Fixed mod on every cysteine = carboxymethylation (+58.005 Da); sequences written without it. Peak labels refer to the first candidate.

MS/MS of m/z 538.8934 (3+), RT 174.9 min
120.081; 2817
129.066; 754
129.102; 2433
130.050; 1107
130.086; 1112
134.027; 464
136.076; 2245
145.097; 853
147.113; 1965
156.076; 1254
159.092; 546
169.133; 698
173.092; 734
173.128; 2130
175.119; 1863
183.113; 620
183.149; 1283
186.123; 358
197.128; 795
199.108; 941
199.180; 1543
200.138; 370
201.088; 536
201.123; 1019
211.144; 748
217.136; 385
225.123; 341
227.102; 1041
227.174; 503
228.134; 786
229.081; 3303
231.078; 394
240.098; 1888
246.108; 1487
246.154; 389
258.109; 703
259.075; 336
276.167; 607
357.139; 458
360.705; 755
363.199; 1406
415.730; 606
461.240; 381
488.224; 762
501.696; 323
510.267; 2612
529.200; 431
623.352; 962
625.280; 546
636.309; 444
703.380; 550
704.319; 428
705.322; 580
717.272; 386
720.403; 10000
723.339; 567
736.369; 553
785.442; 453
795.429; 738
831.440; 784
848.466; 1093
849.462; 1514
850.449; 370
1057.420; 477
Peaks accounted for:
F immonium	120.08
y(1)	156.08
y(4)	488.22
y(5)	625.28
y(9)	1057.42
a(1)	134.03
a(2)	231.08
b(2)	259.08
Candidate: CPVTVCGDVHGQFH
Assignment confidence: 0.75
Competing matches: nothing close

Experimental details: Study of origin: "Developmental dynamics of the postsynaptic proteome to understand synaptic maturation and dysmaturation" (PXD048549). Organisms in this study: Callithrix jacchus and Mus musculus. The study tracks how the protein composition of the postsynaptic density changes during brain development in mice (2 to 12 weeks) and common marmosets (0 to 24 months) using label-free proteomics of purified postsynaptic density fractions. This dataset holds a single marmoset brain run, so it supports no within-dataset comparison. Conditions of this sample: health: normal; time: adult; extract: postsynaptic density fraction. The digestion used trypsin. Run on Q Exactive HF-X, fragmented with HCD.